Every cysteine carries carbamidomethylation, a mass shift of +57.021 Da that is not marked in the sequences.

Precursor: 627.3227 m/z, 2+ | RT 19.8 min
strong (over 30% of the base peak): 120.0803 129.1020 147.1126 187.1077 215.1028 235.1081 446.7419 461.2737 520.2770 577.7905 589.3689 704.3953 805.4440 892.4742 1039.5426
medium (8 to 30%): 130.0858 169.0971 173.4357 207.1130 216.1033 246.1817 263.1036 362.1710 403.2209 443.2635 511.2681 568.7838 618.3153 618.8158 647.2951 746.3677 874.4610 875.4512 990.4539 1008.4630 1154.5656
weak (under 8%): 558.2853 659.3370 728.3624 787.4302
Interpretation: VDFSTDKGGTVK, probability 99%
Intensity explained: 93%
Cleavages seen: 9 of 11
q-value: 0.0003
Protein match: Efflux transporter, RND family, MFP subunit (HMPREF0397_1743, D5REV8)
Protein positions: 72-83
Organism: Fusobacterium nucleatum
Neutral mass: 1252.631 Da
Residues the ladder does not order: G8-T10
Labelled peaks: 120.0803 [imm. F], 892.4742 [y9], 520.2770 [y10++], 215.1028 [b2], 805.4440 [y8], 147.1126 [y1], 577.7905 [y11++], 235.1081 [internal FS], 589.3689 [y6], 1039.5426 [y10], 461.2737 [y5], 129.1020 [y1-H2O], 187.1077 [a2], 446.7419 [y9++], 704.3953 [y7], 130.0858 [y1-NH3], 1154.5656 [y11], 207.1130 [internal FS-CO], 511.2681 [y10-H2O++], 263.1036 [internal DF], 875.4512 [y9-NH3], 362.1710 [b3], 403.2209 [y8++], 443.2635 [y5-H2O], 246.1817 [y2], 874.4610 [y9-H2O], 1008.4630 [b10], 568.7838 [y11-H2O++], 990.4539 [b10-H2O], 618.8158 [p-NH3++], 618.3153 [p-H2O++], 787.4302 [y8-H2O]

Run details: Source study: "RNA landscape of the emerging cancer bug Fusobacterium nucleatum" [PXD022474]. organism=Fusobacterium nucleatum subsp. nucleatum ATCC 23726. Conditions of this sample: strain: ATCC 23726. Proteins were proteolysed with trypsin. Note that the data were acquired on Orbitrap Fusion with HCD fragmentation.